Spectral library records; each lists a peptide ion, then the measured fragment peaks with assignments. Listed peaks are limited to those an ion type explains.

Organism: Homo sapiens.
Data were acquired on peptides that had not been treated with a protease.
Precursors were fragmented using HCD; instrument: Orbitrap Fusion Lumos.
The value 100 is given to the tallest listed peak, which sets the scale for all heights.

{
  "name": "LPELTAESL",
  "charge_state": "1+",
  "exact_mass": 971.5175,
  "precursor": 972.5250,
  "mz": [183.149, 211.144, 219.135, 340.186, 425.276, 441.234, 453.273, 512.270, 526.324, 536.309, 554.319, 607.344, 625.358, 641.314, 726.403, 754.398, 813.430, 841.430],
  "rel": [17, 26, 7, 100, 27, 18, 18, 18, 8, 17, 13, 17, 13, 22, 10, 11, 10, 9],
  "assignment": ["a2", "b2", "y2", "b3", "a4", "PELT internal", "b4", "PELTA internal", "a5", "b5-H2O", "b5", "b6-H2O", "b6", "PELTAE internal", "a7", "b7", "a8", "b8"]
}
Confidence: near certain

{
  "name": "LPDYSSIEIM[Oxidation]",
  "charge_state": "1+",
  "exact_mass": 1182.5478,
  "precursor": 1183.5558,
  "mz": [166.053, 279.138, 326.172, 356.218, 376.150, 461.240, 463.182, 489.233, 576.266, 635.304, 645.287, 663.292, 758.365, 887.409, 905.425],
  "rel": [29, 34, 31, 63, 67, 47, 58, 31, 25, 23, 100, 31, 23, 23, 65],
  "assignment": ["y1", "y2", "b3", "IEI internal", "PDY internal", "a4", "PDYS internal", "b4", "b5", "a6", "b6-H2O", "b6", "b7-H2O", "b8-H2O", "b8"]
}
Confidence: near certain

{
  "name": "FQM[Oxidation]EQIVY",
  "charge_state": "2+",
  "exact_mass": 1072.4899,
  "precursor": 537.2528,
  "mz": [120.081, 136.076, 182.081, 276.134, 277.085, 281.150, 405.144, 423.170, 518.227, 533.202, 552.212, 616.273, 662.258, 663.245, 680.271, 729.356, 765.361, 775.345, 776.332, 793.355, 892.423],
  "rel": [11, 33, 79, 13, 9, 27, 29, 14, 10, 5, 23, 6, 10, 10, 100, 14, 16, 12, 13, 64, 5],
  "assignment": ["immonium F", "immonium Y", "y1", "b2", "M[Oxidation]E internal", "y2", "QM[Oxidation]E internal", "b3", "M[Oxidation]EQI internal", "QM[Oxidation]EQ internal", "b4", "b5-CH4SO", "b5-H2O", "b5-NH3", "b5", "b6-CH4SO", "a6", "b6-H2O", "b6-NH3", "b6", "b7"]
}
Confidence: near certain

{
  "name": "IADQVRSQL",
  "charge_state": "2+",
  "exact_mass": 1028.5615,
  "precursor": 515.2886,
  "mz": [132.102, 157.133, 185.128, 450.232, 503.293, 506.284, 602.362, 730.422, 845.448, 899.463, 916.485],
  "rel": [8, 33, 24, 9, 15, 21, 17, 26, 100, 12, 78],
  "assignment": ["y1", "a2", "b2", "y8-NH3++", "y4", "prec-H2O++", "y5", "y6", "y7", "y8-NH3", "y8"]
}
Confidence: near certain

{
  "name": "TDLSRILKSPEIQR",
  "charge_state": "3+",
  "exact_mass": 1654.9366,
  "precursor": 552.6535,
  "mz": [175.119, 217.082, 321.682, 416.262, 464.285, 507.801, 545.305, 642.357, 663.897, 686.385, 720.440, 720.941, 729.389, 777.954, 799.467, 857.483, 927.563],
  "rel": [17, 24, 69, 26, 13, 38, 27, 100, 31, 16, 46, 50, 67, 31, 32, 17, 40],
  "assignment": ["y1", "b2", "y5++", "y3", "b8++", "b9++", "y4", "y5", "y11++", "b6", "y12++", "y12++ iso1", "y6", "y13++", "b7", "y7", "b8"]
}
Confidence: near certain

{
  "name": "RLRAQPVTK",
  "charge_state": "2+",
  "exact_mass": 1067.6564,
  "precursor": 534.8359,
  "mz": [129.102, 147.112, 230.150, 248.161, 313.198, 361.724, 411.259, 444.281, 461.783, 525.835, 526.323, 608.363, 625.389, 643.378, 804.484, 905.534, 912.565],
  "rel": [13, 3, 3, 8, 4, 4, 13, 6, 10, 16, 100, 11, 6, 3, 5, 4, 5],
  "assignment": ["y1-H2O", "y1", "y2-H2O", "y2", "b5++", "b6++", "b7++", "y4", "b8++", "prec-H2O++", "prec-NH3++", "b5-NH3", "b5", "y6", "b7-NH3", "b8-NH3", "y8"]
}
Confidence: near certain